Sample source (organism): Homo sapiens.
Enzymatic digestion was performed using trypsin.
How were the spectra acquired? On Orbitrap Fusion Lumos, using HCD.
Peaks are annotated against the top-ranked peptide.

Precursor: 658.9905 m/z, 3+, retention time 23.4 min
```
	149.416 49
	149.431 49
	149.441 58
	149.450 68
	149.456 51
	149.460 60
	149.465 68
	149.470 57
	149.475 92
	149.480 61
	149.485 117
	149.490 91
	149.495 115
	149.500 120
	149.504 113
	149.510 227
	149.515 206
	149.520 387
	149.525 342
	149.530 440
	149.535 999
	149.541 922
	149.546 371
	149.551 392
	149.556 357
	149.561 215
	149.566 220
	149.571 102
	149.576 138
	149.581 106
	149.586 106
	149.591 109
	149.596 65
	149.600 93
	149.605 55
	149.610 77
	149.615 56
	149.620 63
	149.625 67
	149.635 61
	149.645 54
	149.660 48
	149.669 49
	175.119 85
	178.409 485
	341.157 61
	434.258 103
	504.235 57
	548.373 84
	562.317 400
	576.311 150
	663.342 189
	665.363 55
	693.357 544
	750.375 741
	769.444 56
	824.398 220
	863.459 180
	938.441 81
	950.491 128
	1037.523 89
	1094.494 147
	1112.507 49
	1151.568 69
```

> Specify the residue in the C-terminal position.
Residue: arginine (R).

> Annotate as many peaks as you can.
175.119	y1
576.311	y6
663.342	y7
750.375	y8
863.459	y9
950.491	y10
1037.523	y11
1151.568	y12
434.258	b1
562.317	b2
693.357	b3
824.398	b4
938.441	b5
1112.507	b7
1094.494	b7-H2O
665.363	a3

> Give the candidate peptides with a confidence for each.
(tmtpro)-EQMMNSSISSGSGSLR, almost certain, 99%

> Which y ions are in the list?
y1, y6, y7, y8, y9, y10, y11 and y12.

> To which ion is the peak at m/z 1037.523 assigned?
m/z 1037.523 is assigned as y11, that is, the last 11 residues (SSISSGSGSLR), charge 1+.

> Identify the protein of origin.
Disks large homolog 1 (DLG1, Q12959), residues 562 to 577.

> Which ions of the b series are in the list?
b1, b2, b3, b4, b5 and b7.